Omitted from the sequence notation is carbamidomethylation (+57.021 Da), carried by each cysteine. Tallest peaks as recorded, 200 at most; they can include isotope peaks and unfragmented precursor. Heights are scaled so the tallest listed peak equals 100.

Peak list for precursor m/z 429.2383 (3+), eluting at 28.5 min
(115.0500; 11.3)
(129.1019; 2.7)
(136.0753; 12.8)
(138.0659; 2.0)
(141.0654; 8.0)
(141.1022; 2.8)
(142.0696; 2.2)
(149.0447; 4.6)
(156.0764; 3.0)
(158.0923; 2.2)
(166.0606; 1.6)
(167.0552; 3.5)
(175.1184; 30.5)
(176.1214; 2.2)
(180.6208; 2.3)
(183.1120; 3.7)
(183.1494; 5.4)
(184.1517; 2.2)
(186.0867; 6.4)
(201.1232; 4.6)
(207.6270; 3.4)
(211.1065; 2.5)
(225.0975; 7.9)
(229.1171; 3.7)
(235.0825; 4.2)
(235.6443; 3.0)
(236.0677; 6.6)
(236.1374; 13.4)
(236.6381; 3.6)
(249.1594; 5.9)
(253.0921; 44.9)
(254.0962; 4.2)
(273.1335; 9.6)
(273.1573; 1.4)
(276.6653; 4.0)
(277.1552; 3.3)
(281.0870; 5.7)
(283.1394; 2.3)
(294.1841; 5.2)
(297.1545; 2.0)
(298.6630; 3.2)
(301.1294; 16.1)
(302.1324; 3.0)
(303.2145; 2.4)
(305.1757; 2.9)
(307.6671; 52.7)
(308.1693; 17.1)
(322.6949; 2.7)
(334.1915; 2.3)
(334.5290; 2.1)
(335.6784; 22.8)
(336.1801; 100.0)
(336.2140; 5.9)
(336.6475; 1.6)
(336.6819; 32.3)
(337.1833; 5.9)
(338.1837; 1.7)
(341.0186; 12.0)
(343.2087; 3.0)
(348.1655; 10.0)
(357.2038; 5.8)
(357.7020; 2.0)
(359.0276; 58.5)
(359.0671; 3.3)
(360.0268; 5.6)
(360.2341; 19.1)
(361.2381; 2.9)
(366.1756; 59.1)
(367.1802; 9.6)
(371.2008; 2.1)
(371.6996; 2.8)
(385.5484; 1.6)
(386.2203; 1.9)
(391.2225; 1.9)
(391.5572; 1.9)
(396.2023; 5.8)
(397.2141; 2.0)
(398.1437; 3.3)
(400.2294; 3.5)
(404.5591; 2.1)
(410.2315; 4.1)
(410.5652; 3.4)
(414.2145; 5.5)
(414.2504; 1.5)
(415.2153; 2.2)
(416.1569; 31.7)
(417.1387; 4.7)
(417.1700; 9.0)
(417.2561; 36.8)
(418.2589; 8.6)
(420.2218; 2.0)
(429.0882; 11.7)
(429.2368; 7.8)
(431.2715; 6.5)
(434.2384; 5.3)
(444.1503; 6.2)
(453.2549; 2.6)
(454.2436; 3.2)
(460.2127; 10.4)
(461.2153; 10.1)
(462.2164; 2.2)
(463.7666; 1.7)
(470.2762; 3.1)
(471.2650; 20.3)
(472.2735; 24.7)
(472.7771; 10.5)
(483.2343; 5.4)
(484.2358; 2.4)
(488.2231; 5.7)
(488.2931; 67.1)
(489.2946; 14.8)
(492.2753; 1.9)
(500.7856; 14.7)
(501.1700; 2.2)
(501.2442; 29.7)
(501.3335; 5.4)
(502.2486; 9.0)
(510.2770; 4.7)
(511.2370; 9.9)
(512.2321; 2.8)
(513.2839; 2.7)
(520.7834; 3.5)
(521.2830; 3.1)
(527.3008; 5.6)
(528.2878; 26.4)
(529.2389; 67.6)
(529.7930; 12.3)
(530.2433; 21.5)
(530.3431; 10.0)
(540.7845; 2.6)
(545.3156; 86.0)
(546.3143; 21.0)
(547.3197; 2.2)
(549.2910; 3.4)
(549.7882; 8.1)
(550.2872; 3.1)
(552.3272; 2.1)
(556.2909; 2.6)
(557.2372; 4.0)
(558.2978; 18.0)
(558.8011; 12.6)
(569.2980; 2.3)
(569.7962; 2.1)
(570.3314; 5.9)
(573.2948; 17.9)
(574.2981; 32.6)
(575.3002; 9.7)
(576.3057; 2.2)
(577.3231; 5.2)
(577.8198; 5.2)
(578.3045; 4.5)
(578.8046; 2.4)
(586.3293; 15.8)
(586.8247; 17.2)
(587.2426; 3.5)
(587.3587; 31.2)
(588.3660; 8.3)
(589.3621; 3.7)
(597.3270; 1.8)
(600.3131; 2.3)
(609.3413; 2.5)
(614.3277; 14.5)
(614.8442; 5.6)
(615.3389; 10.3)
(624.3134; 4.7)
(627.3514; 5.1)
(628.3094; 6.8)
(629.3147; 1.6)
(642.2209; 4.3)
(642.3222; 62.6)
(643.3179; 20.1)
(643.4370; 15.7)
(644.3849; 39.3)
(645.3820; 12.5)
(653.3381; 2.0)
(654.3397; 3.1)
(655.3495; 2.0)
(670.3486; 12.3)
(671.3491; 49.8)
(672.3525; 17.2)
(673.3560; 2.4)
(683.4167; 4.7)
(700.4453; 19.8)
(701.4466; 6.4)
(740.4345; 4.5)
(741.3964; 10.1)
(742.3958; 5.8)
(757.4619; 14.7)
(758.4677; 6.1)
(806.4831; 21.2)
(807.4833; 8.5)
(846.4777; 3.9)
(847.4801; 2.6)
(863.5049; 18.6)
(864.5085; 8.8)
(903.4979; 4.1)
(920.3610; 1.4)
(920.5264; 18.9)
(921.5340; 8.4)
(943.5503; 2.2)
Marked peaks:
y1 +R	175.1184
y2 +K[GG]	417.2561
y3 +Q	545.3156
y3++	273.1573
y4 +V	644.3849
y4++	322.6949
y5 +I	757.4619
y6 +Y	920.5264
b2 +ID	229.1171
b3 +H	366.1756
b4 +Y	529.2389
b5 +I	642.3222
b6 +V	741.3964
b6++	371.2008
b8++ +QK[GG]	556.2909
y1-NH3	158.0923
y2-NH3	400.2294
y3-H2O	527.3008
y3-NH3	528.2878
y4-NH3	627.3514
y5-NH3	740.4345
y6-NH3	903.4979
y7-NH3++	520.7834
y8-NH3++	578.3045
b2-H2O	211.1065
b3-H2O	348.1655
b5-H2O	624.3134
a2	201.1232
a4	501.2442
a5	614.3277
precursor+++	429.2368
internal HYI	414.2145
internal DHY	416.1569
internal HYIV	513.2839
immonium Y	136.0753
y1 iso1	176.1214
b3 iso1	367.1802
internal HYI iso1	415.2153
y2 iso1	418.2589
a4 iso1	502.2486
y7-NH3++ iso1	521.2830
b4 iso1	530.2433
y3 iso1	546.3143
y3 iso2	547.3197
y8-NH3++ iso1	578.8046
b6 iso1	742.3958
y5 iso1	758.4677
y6 iso1	921.5340
Best match: IDHYIVQK[GG]R (0.99)
PTMs: a diglycine remnant of ubiquitin on K8
Chemical formula: C57H92N18O16
Matched intensity: 34%
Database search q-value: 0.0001
Protein match: Titin (Ttn, A2ASS6)
Location: 23376-23384
Taxon: Mus musculus

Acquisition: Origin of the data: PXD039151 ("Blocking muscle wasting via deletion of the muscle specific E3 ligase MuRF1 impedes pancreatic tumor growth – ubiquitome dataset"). Organism(s): Mus musculus. Recorded for this sample: material: tibialis anterior muscle (pooled); extract: diGly (K-ε-GG) ubiquitin remnant peptide enrichment. Peptides were produced with trypsin as the protease. Fragment spectra were generated by HCD and measured on Orbitrap Fusion Lumos.